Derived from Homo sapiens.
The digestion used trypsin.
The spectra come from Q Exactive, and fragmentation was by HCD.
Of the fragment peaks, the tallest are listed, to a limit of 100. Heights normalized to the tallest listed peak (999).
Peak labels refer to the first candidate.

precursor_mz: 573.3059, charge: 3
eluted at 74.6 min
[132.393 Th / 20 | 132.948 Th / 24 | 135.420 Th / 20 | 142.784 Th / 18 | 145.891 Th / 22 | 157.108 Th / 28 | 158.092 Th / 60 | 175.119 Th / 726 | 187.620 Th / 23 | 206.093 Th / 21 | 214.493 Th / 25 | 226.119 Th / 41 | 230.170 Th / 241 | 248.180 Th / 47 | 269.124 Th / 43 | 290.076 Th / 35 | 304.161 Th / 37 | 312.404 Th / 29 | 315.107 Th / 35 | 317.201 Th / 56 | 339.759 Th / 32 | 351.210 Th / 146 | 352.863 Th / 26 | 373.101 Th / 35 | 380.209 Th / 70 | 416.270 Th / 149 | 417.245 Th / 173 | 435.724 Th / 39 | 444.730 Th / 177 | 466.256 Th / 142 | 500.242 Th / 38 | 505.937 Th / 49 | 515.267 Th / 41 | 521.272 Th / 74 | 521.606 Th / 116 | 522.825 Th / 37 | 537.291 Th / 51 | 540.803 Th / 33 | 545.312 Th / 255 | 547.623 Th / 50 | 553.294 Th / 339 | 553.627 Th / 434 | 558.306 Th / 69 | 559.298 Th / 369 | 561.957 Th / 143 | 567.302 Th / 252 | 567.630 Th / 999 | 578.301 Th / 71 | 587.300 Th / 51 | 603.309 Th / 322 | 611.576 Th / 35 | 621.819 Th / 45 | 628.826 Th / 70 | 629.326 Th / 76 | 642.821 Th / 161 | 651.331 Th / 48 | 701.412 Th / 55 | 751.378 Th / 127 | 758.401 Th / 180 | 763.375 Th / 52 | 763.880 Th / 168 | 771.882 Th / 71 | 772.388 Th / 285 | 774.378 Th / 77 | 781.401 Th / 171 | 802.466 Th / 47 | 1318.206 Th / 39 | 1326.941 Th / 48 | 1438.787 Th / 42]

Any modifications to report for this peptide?
Modified: yes (a TMT 6/10/11-plex tag on the N-terminus).

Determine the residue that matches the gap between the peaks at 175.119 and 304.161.
Taking the difference yields 129.042, in agreement with glutamate (E), residue mass 129.043.

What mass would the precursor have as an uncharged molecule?
That works out to 1716.896 Da: (m/z − 1.00728) × 3.

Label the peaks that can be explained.
175.119 (y(1)), 304.161 (y(2)), 417.245 (y(3)), 603.309 (y(5)), 380.209 (y(6)^2), 444.730 (y(7)^2), 587.300 (y(9)^2), 317.201 (b(1)), 416.270 (b(2)), 545.312 (b(3)), 701.412 (b(4)), 351.210 (b(4)^2), 558.306 (b(7)^2), 651.331 (b(9)^2), 157.108 (y(1)-H2O), 158.092 (y(1)-NH3), 435.724 (y(7)-H2O^2), 500.242 (y(8)-H2O^2), 578.301 (b(8)-NH3^2), 642.821 (b(9)-NH3^2), 763.880 (b(11)-NH3^2), 567.302 (parent-H2O^3), 567.630 (parent-NH3^3), 230.170 (cleaved tag)

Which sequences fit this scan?
#1 (tmt)-SVEREERGELER (99%)

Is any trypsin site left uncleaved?
Yes: after R4 and R7 (2 in all).